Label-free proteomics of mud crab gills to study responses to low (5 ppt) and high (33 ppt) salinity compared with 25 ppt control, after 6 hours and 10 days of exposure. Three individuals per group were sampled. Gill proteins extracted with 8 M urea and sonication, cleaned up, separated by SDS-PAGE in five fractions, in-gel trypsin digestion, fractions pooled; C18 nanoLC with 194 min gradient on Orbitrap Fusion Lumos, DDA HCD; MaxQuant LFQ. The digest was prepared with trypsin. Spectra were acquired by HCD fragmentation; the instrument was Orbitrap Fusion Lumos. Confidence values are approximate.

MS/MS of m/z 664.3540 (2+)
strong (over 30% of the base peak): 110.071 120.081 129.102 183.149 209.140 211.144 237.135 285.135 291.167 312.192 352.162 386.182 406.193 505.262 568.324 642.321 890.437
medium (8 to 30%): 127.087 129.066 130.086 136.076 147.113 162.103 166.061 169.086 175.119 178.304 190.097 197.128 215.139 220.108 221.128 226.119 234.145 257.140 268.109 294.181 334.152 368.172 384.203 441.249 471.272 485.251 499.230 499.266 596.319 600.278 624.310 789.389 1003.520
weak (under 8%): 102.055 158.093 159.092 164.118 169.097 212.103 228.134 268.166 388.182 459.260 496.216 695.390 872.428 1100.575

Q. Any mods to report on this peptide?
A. None to report.

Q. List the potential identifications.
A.
1. AGVPLTFHVDGSK - 99%

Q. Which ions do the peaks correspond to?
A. H immonium at 110.071, int(TFH) at 386.182, y6 at 642.321, y1-H2O at 129.102, y4 at 406.193, y5 at 505.262, y3 at 291.167, F immonium at 120.081, y8 at 890.437, int(PLT) at 312.192, int(HVD) at 352.162, int(PLTFH) at 596.319, int(PLT-H2O) at 294.181, y1 at 147.113, y7 at 789.389, int(FHV) at 384.203, y1-NH3 at 130.086, int(TFH-H2O) at 368.172, int(LTFH) at 499.266, y9 at 1003.520, int(FHVD) at 499.230, b2 at 129.066, int(TFHV) at 485.251, y2 at 234.145, y6-H2O at 624.310, int(PLTFHV) at 695.390, y8-H2O at 872.428, b3 at 228.134, int(PLTF) at 459.260, y4-H2O at 388.182, y10 at 1100.575

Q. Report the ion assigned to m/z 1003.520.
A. The ion observed at m/z 1003.520 is y9. It represents the last 9 residues (LTFHVDGSK), charge 1+.